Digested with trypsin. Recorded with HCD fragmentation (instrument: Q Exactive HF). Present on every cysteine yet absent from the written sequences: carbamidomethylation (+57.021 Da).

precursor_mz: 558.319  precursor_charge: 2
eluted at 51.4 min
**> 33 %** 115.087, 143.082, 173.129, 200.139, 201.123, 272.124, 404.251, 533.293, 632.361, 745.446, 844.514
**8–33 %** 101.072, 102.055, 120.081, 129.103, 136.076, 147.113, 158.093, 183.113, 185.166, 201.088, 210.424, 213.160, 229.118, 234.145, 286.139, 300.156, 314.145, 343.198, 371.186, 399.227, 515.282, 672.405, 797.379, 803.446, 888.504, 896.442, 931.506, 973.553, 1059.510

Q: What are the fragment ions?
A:
ion	m/z
y1	147.113
y2	234.145
y4	404.251
y5	533.293
y6	632.361
y7	745.446
y8	844.514
y9	973.553
b2	143.082
b3	272.124
y1-H2O	129.103
y5-H2O	515.282
a2	115.087
int LS-CO	173.129
int LS-H2O	183.113
int VI-CO	185.166
int AE	201.088
int LS	201.123
int VI	213.160
int EV	229.118
int VEG	286.139
int AEV	300.156
int IVEG	399.227
immonium E	102.055

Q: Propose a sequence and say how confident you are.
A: AAEVIVEGLSK
Confidence: 0.99

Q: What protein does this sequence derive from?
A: Glutamine--fructose-6-phosphate aminotransferase [isomerizing] (glmS, Q18CK9), residues 13 to 23.

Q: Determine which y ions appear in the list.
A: y1, y2, y4, y5, y6, y7, y8 and y9.

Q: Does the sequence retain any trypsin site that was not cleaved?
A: Zero.